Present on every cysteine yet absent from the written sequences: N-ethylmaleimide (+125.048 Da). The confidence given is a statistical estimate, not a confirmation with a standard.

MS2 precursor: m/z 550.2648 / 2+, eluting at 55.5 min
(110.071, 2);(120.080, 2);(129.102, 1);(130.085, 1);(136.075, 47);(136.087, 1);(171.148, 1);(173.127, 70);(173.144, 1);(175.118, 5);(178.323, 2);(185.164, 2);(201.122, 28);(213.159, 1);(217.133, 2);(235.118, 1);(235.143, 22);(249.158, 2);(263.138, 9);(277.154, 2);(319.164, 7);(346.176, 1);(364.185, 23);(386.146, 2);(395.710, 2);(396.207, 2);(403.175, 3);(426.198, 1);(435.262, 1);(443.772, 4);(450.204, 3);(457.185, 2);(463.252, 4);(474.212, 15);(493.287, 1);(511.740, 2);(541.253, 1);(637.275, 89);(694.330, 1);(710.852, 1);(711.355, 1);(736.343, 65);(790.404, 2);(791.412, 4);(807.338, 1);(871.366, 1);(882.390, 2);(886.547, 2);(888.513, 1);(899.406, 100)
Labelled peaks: 175.118 is y1 | 403.175 is y2 | 474.212 is y3 | 637.275 is y4 | 736.343 is y5 | 899.406 is y6 | 450.204 is y6^2 | 201.122 is b2 | 364.185 is b3 | 463.252 is b4 | 386.146 is y2-17 | 457.185 is y3-17 | 346.176 is b3-18 | 173.127 is a2 | 541.253 is prec-18^2 | 235.143 is int YV-28 | 249.158 is int LY-28 | 263.138 is int YV | 277.154 is int LY | 426.198 is int YVY | 136.075 is Imm-Y
What it could be: {"SLYVYACR": 0.99}
Elemental formula: C50H74N12O14S | Monoisotopic mass: 1098.5168 Da | Mass error: -1.6 ppm | Cleavages seen: 6 of 7 | Order not fixed by the main ion series: S1-L2

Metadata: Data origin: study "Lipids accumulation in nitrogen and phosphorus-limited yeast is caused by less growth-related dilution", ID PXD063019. Organisms in this study: Yarrowia lipolytica and Rhodotorula toruloides. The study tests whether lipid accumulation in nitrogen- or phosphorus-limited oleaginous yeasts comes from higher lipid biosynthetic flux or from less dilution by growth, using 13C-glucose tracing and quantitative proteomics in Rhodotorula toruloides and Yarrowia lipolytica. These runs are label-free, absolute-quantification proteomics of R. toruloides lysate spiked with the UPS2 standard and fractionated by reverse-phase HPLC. Sample details: strain: IFO0880; material: cells; method: label-free data-dependent acquisition, Orbitrap Fusion Lumos. Protein digestion was performed with trypsin. Fragmentation was carried out by HCD.